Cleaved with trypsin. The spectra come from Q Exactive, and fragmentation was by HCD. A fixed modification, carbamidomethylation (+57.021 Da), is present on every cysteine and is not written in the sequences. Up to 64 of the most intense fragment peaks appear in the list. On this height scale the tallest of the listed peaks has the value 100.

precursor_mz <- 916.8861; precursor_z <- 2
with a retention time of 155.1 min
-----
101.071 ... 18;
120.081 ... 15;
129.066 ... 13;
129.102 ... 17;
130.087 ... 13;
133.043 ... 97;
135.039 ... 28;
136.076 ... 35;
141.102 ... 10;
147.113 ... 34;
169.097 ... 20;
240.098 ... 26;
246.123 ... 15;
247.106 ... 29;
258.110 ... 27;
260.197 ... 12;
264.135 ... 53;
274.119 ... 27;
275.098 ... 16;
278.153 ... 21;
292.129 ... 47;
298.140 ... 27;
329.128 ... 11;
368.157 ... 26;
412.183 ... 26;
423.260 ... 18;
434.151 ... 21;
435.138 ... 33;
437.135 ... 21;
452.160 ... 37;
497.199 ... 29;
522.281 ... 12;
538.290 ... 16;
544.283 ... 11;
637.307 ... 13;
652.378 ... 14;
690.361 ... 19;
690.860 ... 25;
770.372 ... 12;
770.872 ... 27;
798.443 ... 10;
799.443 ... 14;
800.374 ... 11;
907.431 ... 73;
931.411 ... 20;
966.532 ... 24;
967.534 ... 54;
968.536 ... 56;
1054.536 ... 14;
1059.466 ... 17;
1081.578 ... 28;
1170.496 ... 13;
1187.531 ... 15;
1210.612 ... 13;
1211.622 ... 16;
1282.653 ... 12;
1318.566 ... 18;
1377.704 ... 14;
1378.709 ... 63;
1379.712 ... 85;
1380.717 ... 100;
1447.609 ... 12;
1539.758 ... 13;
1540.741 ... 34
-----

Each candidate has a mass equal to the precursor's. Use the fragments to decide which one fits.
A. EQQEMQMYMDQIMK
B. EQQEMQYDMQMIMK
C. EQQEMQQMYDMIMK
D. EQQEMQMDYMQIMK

Choice C (EQQEMQQMYDMIMK). Matched b and y ions per candidate: 7 for A, 8 for B, 11 for C and 7 for D.

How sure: 0.99
Ion assignments: y1 147.113, y2 278.153, y4 522.281, y5 637.307, y6 800.374, y7 931.411, y8 1059.466, y9 1187.531, y10 1318.566, y11 1447.609, b2 258.110, y1-18 129.102, y1-17 130.087, y9-17 1170.496, b2-18 240.098, b3-18 368.157, b4-18 497.199, immonium Q 101.071, immonium Y 136.076